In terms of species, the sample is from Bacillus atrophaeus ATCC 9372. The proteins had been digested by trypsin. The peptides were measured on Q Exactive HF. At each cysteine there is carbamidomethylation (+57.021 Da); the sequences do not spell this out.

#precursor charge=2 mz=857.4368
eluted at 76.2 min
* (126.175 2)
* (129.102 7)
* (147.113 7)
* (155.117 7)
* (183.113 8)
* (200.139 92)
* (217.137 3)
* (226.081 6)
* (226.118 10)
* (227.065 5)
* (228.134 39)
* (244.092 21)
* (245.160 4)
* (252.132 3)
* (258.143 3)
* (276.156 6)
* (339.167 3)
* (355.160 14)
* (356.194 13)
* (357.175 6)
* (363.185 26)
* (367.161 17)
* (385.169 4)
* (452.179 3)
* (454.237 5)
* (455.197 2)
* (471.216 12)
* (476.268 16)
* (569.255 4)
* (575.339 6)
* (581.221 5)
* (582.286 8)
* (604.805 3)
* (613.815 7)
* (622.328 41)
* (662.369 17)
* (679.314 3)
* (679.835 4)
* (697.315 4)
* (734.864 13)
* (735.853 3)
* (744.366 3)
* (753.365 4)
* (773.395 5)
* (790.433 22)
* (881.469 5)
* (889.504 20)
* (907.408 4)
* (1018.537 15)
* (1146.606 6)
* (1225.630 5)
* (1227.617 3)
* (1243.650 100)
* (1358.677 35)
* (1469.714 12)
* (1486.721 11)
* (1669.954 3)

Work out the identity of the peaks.
1243.65 = y11, 200.14 = a2, 622.33 = y11++, 228.13 = b2, 1358.68 = y12, 363.19 = y3, 790.43 = y7, 244.09 = QD internal, 889.50 = y8, 662.37 = y6, 476.27 = y4, 1018.54 = y9, 355.16 = PQE internal, 356.19 = b3, 734.86 = y13-H2O++, 1469.71 = y13-NH3, 471.22 = b4, 1486.72 = y13, 226.12 = PQ internal, 582.29 = PQEVQ internal, 147.11 = y1, 613.82 = y11-NH3++, 129.10 = y1-H2O, 575.34 = y5, 1146.61 = y10, 276.16 = y2, 357.18 = IQD internal, 773.40 = y7-NH3, 1225.63 = y11-H2O, 907.41 = b8-NH3, 679.84 = y12++, 339.17 = b3-NH3, 258.14 = y2-H2O, 679.31 = b6-NH3

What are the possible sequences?
NIQDPQEVQSVISEK
ID confidence: very high

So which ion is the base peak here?
Assignment for m/z 1243.650: y11, i.e. the last 11 residues (PQEVQSVISEK), charge 1+.

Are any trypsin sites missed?
Count: 0.